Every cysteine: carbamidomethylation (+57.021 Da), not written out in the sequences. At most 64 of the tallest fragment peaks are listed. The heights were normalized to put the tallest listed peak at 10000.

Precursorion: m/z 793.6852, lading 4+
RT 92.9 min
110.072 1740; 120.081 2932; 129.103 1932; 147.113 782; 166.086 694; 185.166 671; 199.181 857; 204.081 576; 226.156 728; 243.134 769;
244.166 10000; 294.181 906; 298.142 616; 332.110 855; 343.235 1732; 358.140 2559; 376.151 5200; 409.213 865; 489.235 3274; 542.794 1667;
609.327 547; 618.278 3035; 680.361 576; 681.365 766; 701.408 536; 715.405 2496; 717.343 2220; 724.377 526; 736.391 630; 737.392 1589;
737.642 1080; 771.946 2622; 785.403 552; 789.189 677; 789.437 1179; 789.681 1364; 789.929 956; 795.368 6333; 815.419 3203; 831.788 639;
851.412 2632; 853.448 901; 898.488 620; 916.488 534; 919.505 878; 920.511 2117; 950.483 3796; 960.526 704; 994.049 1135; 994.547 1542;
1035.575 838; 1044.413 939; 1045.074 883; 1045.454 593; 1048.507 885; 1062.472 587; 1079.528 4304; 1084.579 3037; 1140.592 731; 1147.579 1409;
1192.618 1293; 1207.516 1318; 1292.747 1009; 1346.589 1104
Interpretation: LLSHCLLVTLAAHLPAEFTPAVHASLDKF
Confidence: 0.90
Not ruled out: none
Chemical formula: C147H231N37O39S
Intensity explained: 30%
Backbone bonds with an ion: 13 of 28
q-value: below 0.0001
Source protein: Hemoglobin subunit alpha (HBA1, P69905)
Position in protein: 101-129
Peptide ends: one end was not made by the enzyme
Identified fragments: immonium H = 110.07 | immonium F = 120.08 | y1 = 166.09 | a2 = 199.18 | y2 = 294.18 | internal PAE = 298.14 | y3 = 409.21 | y10++ = 542.79 | y5 = 609.33 | y6 = 680.36 | b13++ = 715.41 | b6 = 724.38 | b14++ = 771.95 | y15++ = 815.42 | y8-H2O = 898.49 | y8 = 916.49 | b17++ = 920.51 | b18++ = 994.05 | b18++ isotope = 994.55 | b19-H2O++ = 1035.58 | y10 = 1084.58 | b12 = 1292.75

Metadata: Organism: Homo sapiens. Global proteomics of tracheal aspirate and plasma from intubated extremely premature infants with lung injury, to find the composition and origin of lung fluid proteins and candidate biomarkers of later respiratory outcome. This deposit contains tracheal aspirate and plasma runs from different infants. Experimental condition: material: tracheal aspirate; clinical group: intubated premature infant with lung injury. The protein sample was treated with trypsin for digestion. Acquired on Q Exactive with HCD.